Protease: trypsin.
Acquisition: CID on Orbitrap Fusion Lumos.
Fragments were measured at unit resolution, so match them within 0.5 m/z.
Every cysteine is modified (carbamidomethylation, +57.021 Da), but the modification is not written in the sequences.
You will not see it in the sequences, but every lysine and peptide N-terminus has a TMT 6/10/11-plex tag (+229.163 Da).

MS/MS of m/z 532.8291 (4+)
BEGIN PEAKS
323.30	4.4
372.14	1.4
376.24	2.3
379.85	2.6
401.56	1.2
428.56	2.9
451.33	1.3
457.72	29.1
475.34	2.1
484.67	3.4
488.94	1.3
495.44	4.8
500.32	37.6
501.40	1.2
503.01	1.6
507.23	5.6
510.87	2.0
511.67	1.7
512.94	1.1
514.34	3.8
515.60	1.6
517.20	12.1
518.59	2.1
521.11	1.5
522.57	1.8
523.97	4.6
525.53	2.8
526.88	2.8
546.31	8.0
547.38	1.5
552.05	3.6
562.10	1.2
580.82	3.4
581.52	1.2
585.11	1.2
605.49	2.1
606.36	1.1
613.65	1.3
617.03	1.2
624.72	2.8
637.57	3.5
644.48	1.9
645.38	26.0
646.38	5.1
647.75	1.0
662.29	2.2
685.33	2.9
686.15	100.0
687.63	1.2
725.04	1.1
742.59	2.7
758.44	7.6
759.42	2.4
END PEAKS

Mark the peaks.
y1 +K: 376.24
y2 +V: 475.34
y8^2: 580.82
y9^2 +L: 637.57
y10^2 +P: 686.15
y10^3: 457.72
b3 +TTN: 546.31
b5 +VL: 758.44
y4 or b4: 645.38
b3 iso1: 547.38
b5 iso1: 759.42

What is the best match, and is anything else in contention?
TTNVLPLLQHHGLVK, 99%

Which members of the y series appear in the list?
y1, y2, y8, y9 and y10.

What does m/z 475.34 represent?
m/z 475.34 is labelled y2, which refers to the last 2 residues (VK), charge 1+.